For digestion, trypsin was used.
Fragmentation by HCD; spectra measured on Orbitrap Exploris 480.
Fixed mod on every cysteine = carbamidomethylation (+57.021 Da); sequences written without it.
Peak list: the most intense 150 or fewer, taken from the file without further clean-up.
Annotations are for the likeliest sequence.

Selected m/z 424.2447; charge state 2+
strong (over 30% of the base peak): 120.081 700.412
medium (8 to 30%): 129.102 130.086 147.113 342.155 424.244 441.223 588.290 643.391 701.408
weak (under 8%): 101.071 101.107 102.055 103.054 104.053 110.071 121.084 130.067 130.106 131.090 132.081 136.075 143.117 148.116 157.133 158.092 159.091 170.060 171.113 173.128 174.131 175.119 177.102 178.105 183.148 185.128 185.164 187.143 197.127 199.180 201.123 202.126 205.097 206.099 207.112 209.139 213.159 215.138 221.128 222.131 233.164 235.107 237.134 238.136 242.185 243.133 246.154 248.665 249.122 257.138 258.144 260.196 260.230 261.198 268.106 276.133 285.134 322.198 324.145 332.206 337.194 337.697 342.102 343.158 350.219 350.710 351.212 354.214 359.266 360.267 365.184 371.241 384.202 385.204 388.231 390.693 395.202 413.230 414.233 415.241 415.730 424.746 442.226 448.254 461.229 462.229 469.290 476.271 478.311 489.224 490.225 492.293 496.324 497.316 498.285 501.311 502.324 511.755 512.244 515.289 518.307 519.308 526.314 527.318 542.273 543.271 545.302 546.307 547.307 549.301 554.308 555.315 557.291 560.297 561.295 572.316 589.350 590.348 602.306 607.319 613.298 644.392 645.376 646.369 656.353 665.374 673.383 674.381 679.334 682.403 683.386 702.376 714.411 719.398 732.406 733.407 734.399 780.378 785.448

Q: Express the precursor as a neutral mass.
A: 846.475 Da, from (m/z − 1.00728) × 2.

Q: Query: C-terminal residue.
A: Lysine, i.e. K.

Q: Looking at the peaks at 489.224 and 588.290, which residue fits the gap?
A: A gap of 99.066 fits valine (V), residue mass 99.068.

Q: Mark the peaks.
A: imm(K) (101.107); imm(H) (110.071); imm(F) (120.081); imm(F) 13C (121.084); y_1-H2O (129.102); y_1-NH3 (130.086); y_1-H2O 13C (130.106); y_1-NH3 13C (131.090); y_1 (147.113); y_1 13C (148.116); a_2 (177.102); a_2 13C (178.105); VI-CO internal (185.164); b_2 (205.097); b_2 13C (206.099); HV-CO internal (209.139); VI internal (213.159); HV internal (237.134); HV internal 13C (238.136); y_2-H2O (242.185); y_4++ (248.665); FH-CO internal (257.138); y_2 (260.196); y_2 13C (261.198); FH internal (285.134); y_5++ (322.198); GFH internal (342.155); GFH internal 13C (343.158); HVI internal (350.219); y_6++ (350.710); y_6++ 13C (351.212); y_3 (359.266); y_3 13C (360.267); FHV internal (384.202); FHV internal 13C (385.204); parent-H2O++ (415.241); parent-NH3++ (415.730); parent++ (424.244); parent++ 13C (424.746); GFHV internal (441.223); GFHV internal 13C (442.226); a_4 (461.229); a_4 13C (462.229); y_4-H2O (478.311); b_4 (489.224); b_4 13C (490.225); y_4 (496.324); a_5 (560.297); b_5 (588.290); y_5 (643.391); y_5 13C (644.392); y_6-NH3 (683.386); y_6 (700.412)

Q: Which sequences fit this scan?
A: FGFHVIK
Confidence: 0.99
Lower-ranked matches: none found

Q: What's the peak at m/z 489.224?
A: Peak at m/z 489.224, assigned b_4: the first 4 residues (FGFH), charge 1+.